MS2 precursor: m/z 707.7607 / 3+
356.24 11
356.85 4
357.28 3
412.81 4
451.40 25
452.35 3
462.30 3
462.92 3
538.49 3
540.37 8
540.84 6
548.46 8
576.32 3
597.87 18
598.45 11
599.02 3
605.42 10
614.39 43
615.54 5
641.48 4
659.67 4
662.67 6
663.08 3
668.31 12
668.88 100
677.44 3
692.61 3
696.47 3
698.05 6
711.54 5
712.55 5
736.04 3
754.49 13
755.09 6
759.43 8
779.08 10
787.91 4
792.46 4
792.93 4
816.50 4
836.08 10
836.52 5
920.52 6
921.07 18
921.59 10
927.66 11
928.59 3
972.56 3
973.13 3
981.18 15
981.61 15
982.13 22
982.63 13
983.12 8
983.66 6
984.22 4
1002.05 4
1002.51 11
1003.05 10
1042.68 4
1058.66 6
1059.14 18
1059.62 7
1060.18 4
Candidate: (+304.21)-LK(+304.21)NDDSLLYK(+304.21)
Certainty: high
Mods: a TMTpro tag on the N-terminus, a TMTpro tag on K2 and a TMTpro tag on K10
Formula: C78[13C]21H164N16[15N]6O27
Calculated mass: 2120.2663 Da
Share of listed intensity explained: 26%
Backbone bonds with an ion: 6 of 9
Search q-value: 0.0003
Order taken from the database: L1-D4
Peak annotations: 451.40 -> y1 | 452.35 -> y1 isotope | 540.37 -> b4++ | 597.87 -> b5++ | 614.39 -> y2 | 615.54 -> y2 isotope | 641.48 -> b6++ | 698.05 -> b7++ | 754.49 -> b8++ | 836.08 -> b9++ | 927.66 -> y5 | 928.59 -> y5 isotope | 1042.68 -> y6

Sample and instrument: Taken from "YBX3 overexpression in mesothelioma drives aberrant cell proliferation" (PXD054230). Origin (species): Homo sapiens. The sample: material: cultured cells; extract: OOPS interface (RNA-bound proteins); mixed conditions: mesothelioma patient-derived cell lines 7T, 8T, 13T and healthy primary control cells. Protease: trypsin. Instrument and fragmentation method: Orbitrap Fusion Lumos, CID. Fragment tolerance: 0.5 m/z.